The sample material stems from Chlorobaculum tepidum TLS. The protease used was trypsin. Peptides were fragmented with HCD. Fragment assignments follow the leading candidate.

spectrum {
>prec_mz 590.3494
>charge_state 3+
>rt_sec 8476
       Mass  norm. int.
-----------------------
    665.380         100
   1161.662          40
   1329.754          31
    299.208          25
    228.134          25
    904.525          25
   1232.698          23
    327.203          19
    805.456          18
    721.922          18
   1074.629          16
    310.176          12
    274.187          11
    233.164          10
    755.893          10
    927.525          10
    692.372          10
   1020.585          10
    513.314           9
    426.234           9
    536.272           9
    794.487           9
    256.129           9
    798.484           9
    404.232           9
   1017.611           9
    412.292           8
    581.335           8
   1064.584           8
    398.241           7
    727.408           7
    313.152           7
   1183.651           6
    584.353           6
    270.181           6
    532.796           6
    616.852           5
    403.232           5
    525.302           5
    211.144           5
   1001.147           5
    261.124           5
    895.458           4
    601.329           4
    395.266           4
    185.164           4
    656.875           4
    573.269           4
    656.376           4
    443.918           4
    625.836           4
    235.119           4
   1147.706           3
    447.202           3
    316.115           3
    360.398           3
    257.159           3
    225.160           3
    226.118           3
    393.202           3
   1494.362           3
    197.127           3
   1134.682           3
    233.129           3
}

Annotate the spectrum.
y2 (310.176); y4 (536.272); y5 (692.372); y6 (805.456); y6(2+) (403.232); y7 (904.525); y8 (1017.611); y9 (1074.629); y10 (1161.662); y10(2+) (581.335); y11 (1232.698); y11(2+) (616.852); y12 (1329.754); y12(2+) (665.380); y13(2+) (721.922); b3 (228.134); b4 (327.203); y12-H2O(2+) (656.376); a4 (299.208); int(IP) (211.144); int(PAS) (256.129); int(IGV) (270.181); int(PASG) (313.152); int(PASGL) (426.234); int(PASGLV) (525.302); y12-H2O(2+) iso1 (656.875)

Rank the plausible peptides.
GIGVIPASGLVLRPEYK
Conf.: 99%
Other candidates: none
Likely interfering peptide: FLPYWHETIAPQIR/3 at m/z 590.98, with y4 (513.314); y5 (584.353); y7 (798.484); y8 (927.525); y9 (1064.584)